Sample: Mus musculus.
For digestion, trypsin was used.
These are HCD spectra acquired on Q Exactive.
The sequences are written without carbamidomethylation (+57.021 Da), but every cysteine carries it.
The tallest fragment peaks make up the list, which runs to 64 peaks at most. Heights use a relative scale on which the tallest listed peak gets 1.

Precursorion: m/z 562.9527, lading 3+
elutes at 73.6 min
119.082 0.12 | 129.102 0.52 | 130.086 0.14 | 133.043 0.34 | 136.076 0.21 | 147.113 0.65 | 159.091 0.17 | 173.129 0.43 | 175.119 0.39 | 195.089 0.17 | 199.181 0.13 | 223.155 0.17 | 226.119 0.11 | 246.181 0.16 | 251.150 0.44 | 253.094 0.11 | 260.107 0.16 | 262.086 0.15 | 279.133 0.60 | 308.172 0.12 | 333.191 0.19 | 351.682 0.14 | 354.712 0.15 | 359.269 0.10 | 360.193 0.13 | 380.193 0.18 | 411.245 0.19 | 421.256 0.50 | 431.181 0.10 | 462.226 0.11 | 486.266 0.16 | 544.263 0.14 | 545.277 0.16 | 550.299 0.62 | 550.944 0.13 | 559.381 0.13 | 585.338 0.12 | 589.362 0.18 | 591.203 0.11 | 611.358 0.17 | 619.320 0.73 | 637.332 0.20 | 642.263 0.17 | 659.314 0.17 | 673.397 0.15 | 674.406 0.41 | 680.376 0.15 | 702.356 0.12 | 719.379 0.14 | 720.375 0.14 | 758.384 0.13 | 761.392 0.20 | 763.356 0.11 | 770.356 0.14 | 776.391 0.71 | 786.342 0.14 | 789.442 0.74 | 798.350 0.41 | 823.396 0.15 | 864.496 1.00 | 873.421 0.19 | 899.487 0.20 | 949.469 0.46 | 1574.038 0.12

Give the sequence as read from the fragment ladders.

For precursor m/z 562.9527 and charge 3+: neutral mass 1685.836 Da.

y ladder from the C-terminus, baseline water + proton = 19.018:
y1 147.113: +128.095 = K
y2 246.181: +99.068 = V
y3 359.269: +113.088 = L/I
y5 559.381: +200.112 = a mass that would fit L/I + S, or T + V
y6 674.406: +115.025 = D
y7 789.442: +115.036 = D
y8 949.469: +160.027 = C(+57.02)
Last y ion to MH+: 737.37 = an unassigned stretch

b ions: N-terminus first, starting mass one proton (1.007):
b2 251.150: +250.143 = a mass that would fit H + L/I
b3 308.172: +57.022 = G
b4 421.256: +113.084 = L/I
b5 550.299: +129.043 = E
b6 637.332: +87.033 = S

Joining the ladders at b 637.332 and y 949.469: 101.05 = T

The steps fix <250.143>GLESTCDD<200.112>LVK, where a mass stands for residues that they leave open. I and L are not distinguished.

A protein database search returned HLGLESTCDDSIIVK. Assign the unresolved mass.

The gap of 250.143 is HL, calculated 250.143.
The gap of 200.112 is SI, calculated 200.116.
Total: 1685.829 Da calculated, 1685.836 Da from the precursor.

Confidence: 99%
Assignments:
| m/z | ion |
|---|---|
| 147.113 | y1 |
| 246.181 | y2 |
| 359.269 | y3 |
| 559.381 | y5 |
| 674.406 | y6 |
| 789.442 | y7 |
| 949.469 | y8 |
| 251.150 | b2 |
| 308.172 | b3 |
| 421.256 | b4 |
| 550.299 | b5 |
| 637.332 | b6 |
| 129.102 | y1-H2O |
| 130.086 | y1-NH3 |
| 619.320 | b6-H2O |
| 720.375 | b7-H2O |
| 223.155 | a2 |
| 431.181 | int. DDSI |
| 133.043 | immonium C(cam) |